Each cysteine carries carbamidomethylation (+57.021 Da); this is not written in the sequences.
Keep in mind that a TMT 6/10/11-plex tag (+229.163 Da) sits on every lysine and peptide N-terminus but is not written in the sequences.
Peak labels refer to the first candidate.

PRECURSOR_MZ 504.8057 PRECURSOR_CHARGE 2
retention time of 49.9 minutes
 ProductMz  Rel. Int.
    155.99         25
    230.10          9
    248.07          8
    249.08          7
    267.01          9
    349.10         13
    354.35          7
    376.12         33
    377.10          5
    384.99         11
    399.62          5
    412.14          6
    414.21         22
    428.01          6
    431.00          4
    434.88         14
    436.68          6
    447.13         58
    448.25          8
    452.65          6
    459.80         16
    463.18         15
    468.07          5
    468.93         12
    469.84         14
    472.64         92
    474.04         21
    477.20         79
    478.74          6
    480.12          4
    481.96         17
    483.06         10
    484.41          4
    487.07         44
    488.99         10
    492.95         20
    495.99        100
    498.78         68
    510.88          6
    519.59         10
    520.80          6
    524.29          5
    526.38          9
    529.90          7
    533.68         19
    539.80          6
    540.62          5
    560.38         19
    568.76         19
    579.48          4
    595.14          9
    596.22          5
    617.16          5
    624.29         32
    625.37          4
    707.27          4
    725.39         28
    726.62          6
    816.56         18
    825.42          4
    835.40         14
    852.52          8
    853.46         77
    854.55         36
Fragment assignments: 155.99 is y1 | 267.01 is y2-17 | 384.99 is y3 | 414.21 is b2 | 480.12 is y4-18 | 495.99 is prec-18(2+) | 595.14 is y5 | 624.29 is b4 | 625.37 is b4 13C | 725.39 is b5 | 825.42 is a6 | 835.40 is b6-18 | 853.46 is b6 | 854.55 is b6 13C
Top hit: ALPITQH [probable, 95%]
Calculated monoisotopic mass: 1007.5967 Da
Precursor error: +0.2 ppm
Share of listed intensity explained: 32%
Bonds covered: 4 of 6
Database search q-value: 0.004
Measured neutral mass: 1007.597 Da
Specificity: one end was not made by the enzyme

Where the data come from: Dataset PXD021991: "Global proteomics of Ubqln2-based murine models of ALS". The study's record names Homo sapiens and Mus musculus. Sample details: material: hippocampus; tmt channels: Ubqln2 knockout and wild type littermates mixed; method: TMT10-plex SPS-MS3, Orbitrap Fusion; fraction: 7. Protease: trypsin. Fragmented using CID. Fragment tolerance: 0.5 m/z.